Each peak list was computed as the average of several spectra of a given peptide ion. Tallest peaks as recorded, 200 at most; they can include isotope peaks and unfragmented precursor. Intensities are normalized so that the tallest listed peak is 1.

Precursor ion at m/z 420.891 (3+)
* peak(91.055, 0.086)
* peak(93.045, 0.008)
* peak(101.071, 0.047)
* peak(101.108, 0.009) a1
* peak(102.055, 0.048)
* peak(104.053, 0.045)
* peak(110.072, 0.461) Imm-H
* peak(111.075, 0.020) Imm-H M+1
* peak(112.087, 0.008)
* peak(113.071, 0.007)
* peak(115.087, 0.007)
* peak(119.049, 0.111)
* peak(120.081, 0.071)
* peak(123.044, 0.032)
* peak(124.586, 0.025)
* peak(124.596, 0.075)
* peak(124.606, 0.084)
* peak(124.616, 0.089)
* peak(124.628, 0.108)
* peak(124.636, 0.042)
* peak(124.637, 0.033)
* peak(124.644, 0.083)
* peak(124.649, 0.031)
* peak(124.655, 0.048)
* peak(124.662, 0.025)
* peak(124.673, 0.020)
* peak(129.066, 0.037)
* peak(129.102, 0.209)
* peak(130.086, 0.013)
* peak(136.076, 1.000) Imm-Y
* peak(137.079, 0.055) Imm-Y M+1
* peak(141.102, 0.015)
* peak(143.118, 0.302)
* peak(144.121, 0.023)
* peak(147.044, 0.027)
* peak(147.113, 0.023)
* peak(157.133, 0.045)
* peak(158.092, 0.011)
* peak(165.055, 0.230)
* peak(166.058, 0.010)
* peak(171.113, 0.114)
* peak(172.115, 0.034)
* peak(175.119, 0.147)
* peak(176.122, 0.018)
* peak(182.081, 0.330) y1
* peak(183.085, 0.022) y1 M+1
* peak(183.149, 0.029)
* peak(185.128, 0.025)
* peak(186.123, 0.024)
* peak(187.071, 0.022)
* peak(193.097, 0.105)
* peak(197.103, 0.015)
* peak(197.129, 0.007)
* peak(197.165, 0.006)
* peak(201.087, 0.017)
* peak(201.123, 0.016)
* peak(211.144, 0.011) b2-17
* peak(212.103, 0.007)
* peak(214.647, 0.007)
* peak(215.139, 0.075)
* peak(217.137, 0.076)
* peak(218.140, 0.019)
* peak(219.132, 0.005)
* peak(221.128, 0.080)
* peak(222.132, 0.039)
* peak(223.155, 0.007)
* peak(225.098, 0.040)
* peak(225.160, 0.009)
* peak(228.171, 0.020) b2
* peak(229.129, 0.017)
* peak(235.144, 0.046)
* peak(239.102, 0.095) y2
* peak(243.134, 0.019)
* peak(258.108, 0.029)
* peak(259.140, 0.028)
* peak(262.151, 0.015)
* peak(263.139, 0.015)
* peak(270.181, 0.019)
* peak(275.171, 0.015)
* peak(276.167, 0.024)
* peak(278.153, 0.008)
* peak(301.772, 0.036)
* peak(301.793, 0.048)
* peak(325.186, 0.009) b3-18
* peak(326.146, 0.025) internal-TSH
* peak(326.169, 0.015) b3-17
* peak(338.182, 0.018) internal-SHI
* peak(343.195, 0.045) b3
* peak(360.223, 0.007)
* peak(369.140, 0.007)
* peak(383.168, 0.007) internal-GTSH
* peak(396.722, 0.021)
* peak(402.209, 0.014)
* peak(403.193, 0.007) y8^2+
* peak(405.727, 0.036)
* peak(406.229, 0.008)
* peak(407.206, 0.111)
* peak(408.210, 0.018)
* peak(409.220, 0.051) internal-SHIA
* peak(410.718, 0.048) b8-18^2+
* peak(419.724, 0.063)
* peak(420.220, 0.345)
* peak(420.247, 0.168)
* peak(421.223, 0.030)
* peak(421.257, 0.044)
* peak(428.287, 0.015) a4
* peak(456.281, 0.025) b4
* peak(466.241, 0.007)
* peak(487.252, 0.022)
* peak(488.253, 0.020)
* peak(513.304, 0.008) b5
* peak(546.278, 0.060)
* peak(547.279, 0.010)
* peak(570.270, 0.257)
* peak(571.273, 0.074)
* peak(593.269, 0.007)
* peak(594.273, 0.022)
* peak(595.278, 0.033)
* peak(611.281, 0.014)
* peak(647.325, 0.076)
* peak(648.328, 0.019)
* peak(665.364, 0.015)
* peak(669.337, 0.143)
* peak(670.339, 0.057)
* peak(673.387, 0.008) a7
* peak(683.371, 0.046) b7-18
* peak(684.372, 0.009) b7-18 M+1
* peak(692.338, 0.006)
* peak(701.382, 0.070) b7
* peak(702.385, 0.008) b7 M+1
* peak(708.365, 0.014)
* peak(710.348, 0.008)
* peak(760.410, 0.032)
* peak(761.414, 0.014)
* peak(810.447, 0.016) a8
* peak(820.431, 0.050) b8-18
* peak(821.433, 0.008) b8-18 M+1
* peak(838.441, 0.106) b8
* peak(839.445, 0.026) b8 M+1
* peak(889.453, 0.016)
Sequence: KVDIGTSHIAGY
Estimated confidence: 0.99
Could also be: none found
Modifications: none
Chemical formula: C56H89N15O18
Matched intensity: 34%
Bond coverage: 8 of 11
From protein: Erythronate-4-phosphate dehydrogenase (pdxB, P05459)
Protein positions: 247-258

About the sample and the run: Sampled organism(s): Escherichia coli. How were the ions fragmented? By HCD.